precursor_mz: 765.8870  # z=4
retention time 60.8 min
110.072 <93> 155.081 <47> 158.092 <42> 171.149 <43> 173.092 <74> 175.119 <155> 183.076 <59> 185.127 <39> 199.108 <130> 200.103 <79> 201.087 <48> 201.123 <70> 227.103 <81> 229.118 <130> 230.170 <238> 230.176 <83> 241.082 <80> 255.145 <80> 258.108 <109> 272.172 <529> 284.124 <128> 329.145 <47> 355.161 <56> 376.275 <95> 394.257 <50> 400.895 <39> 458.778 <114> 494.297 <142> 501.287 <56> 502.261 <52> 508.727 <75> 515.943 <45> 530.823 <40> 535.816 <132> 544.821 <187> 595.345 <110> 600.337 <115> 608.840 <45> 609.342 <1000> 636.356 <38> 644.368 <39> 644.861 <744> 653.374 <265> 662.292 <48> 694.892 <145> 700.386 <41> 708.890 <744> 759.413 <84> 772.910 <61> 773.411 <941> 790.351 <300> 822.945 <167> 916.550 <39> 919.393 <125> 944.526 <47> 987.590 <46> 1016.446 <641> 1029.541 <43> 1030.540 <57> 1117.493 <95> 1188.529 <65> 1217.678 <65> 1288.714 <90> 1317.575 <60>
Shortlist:
1. [TMT6plex]-K[TMT6plex]AEEATEAQEVVEATPEGAC[Carbamidomethyl]TEPR (very high)
PTMs: a TMT 6/10/11-plex tag on the N-terminus, a TMT 6/10/11-plex tag on K1 and carbamidomethylation on C20
Calculated mass: 3059.5123 Da
Intensity explained: 84%
Backbone bonds with an ion: 19 of 23
Protein: Surfeit locus protein 6 (SURF6, O75683)
Location: 170-193
Protein's organism: Homo sapiens
Precursor neutral mass: 3059.519 Da
Residues whose order the peaks leave open: K1-E3, G18-A19, T21-E22
Annotated peaks:
609.342 b7++
773.411 b10++
644.861 b8++
708.890 b9++
1016.446 y9
272.172 y2
790.351 y7
230.170 cleaved tag
544.821 b6++
822.945 b11++
175.119 y1
494.297 b5++
535.816 b6-H2O++
199.108 internal TP
229.118 internal EV
284.124 internal PEG
919.393 y8
600.337 b7-H2O++
458.778 b4++
258.108 internal QE
1117.493 y10
1288.714 b8
227.103 internal PE
255.145 y2-NH3
200.103 internal AQ
508.727 y9++
173.092 internal AT
201.123 internal EV-CO
1217.678 b7
1188.529 y11
1317.575 y12
183.076 internal AE-H2O
355.161 internal PEGA
502.261 y4
394.257 b3++
662.292 y5
201.087 internal AE
155.081 internal AT-H2O
329.145 internal EAQ
987.590 b5
158.092 y1-NH3
916.550 b4

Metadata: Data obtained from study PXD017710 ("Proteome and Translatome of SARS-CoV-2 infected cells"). The specimen is from Homo sapiens. Human cells were infected with SARS-CoV-2 and their proteome and translatome were profiled at 2, 6, 10 and 24 hours after infection. Samples were multiplexed with TMT labelling, with a bridge channel of control sample, and the pooled multiplex was fractionated by high-pH reversed-phase chromatography. Sample details: run type: fraction series; material: cells; fraction: 1. Proteins were digested with trypsin. MS/MS on Q Exactive HF, fragmentation by HCD.